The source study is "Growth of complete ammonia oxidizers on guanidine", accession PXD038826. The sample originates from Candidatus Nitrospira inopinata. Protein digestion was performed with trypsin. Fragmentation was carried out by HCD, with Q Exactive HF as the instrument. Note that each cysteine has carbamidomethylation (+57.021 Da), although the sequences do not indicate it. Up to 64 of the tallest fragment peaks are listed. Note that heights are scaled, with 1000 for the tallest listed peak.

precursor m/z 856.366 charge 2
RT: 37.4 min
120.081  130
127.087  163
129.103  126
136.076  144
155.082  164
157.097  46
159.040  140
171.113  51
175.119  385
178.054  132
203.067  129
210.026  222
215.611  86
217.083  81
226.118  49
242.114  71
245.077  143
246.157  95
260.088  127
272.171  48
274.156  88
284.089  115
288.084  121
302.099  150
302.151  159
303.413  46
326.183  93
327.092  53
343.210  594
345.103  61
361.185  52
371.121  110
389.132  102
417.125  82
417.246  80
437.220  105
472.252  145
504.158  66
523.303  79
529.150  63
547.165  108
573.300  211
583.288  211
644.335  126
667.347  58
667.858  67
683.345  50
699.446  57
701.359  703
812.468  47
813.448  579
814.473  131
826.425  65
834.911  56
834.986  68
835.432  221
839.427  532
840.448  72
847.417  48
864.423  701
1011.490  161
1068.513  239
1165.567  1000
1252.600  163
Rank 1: (carb)-DEGDSPGFYGATEPAR
Chance of being right: 80%
Precursor neutral mass: 1710.717 Da
Explained peaks:
120.081 immonium F
127.087 internal-PG-CO
136.076 immonium Y
155.082 internal-PG
159.040 b(1)
175.119 y(1)
203.067 internal-DS
242.114 internal-SPG
246.157 y(2)
260.088 a(2)
284.089 internal-EGD-H2O
288.084 b(2)
302.099 internal-EGD
302.151 internal-PGF
326.183 y(3)-NH3
327.092 b(3)-H2O
343.210 y(3)
345.103 b(3)
389.132 internal-EGDS
472.252 y(4)
529.150 b(5)-H2O
547.165 b(5)
573.300 y(5)
583.288 y(11)++
644.335 y(6)
683.345 y(7)-H2O
701.359 y(7)
864.423 y(8)
1011.490 y(9)
1068.513 y(10)
1165.567 y(11)
1252.600 y(12)